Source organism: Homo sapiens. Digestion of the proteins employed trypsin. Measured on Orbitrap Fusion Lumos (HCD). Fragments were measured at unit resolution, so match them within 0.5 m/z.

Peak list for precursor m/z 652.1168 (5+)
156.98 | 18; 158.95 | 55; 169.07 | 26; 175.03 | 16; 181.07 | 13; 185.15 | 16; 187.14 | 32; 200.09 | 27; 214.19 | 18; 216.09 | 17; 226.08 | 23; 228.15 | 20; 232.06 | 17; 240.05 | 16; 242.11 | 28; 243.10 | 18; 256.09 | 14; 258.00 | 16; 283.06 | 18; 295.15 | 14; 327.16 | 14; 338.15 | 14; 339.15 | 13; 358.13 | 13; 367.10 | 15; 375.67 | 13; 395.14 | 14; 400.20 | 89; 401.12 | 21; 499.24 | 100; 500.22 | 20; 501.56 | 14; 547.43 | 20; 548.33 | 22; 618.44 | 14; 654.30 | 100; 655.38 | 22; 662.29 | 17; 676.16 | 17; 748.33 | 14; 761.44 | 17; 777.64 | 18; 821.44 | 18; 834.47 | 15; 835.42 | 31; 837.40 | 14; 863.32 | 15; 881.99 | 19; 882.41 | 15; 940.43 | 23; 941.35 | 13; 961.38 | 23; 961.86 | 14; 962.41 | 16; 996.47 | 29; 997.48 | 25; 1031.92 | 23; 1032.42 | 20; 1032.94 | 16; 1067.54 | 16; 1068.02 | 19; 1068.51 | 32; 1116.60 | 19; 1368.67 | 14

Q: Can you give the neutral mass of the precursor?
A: Using (m/z − 1.00728) × 5, the mass is 3255.548 Da.

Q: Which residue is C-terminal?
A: Lysine, symbol K.

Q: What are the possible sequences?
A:
  RQDVPGPASSGAAAASAHAADWNKYDDRLMK	99%

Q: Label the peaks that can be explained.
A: 499.24 = b4; 400.20 = b3; 158.95 = immonium W; 1068.51 = y8; 996.47 = y17²⁺; 940.43 = y7; 1031.92 = y18²⁺; 401.12 = b3 13C; 547.43 = y4; 500.22 = b4 13C; 881.99 = y14²⁺ or y26-H2O³⁺; 821.44 = b8; 662.29 = y5; 1067.54 = y19²⁺; 327.16 = b6²⁺; 748.33 = b17²⁺; 1368.67 = y10; 375.67 = b7²⁺; 941.35 = y7 13C

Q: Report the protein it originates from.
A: Uveal autoantigen with coiled-coil domains and ankyrin repeats (UACA, Q9BZF9), residues 10 to 40.